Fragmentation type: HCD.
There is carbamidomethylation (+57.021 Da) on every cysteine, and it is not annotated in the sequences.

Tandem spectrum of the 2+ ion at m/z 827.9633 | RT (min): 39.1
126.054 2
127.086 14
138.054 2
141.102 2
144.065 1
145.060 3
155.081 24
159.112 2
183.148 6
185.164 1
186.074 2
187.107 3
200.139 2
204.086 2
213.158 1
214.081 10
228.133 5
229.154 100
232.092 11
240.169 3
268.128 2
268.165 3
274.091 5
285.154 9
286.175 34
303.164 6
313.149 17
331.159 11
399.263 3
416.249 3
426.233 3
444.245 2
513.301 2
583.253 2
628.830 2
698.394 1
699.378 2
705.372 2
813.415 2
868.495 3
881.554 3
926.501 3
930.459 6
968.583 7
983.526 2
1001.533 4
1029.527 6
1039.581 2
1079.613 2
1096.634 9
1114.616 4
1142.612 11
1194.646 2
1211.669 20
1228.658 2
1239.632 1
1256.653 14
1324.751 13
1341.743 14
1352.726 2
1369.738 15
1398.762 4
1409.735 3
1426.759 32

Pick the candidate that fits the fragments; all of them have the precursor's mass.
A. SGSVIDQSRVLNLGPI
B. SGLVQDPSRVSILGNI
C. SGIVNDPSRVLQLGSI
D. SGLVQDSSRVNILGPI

Answer: A

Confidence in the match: 99%
Peak annotations: 127.086 GP-CO internal; 145.060 b2; 155.081 GP internal; 159.112 SV-CO internal; 185.164 VI-CO internal; 187.107 SV internal; 200.139 LN-CO internal; 213.158 VI internal; 214.081 b3-H2O; 228.133 LN internal; 229.154 y2; 232.092 b3; 268.165 y3-H2O; 285.154 NLG internal; 286.175 y3; 303.164 a4; 313.149 b4-H2O; 331.159 b4; 399.263 y4; 416.249 a5; 426.233 b5-H2O; 444.245 b5; 513.301 y5; 628.830 b12 2+; 705.372 b14-NH3 2+; 881.554 y8; 930.459 b9; 968.583 y9; 1001.533 a10; 1029.527 b10; 1079.613 y10-NH3; 1096.634 y10; 1114.616 a11; 1142.612 b11; 1194.646 y11-NH3; 1211.669 y11; 1228.658 a12; 1239.632 b12-NH3; 1256.653 b12; 1324.751 y12; 1341.743 a13; 1369.738 b13; 1398.762 a14; 1409.735 b14-NH3; 1426.759 b14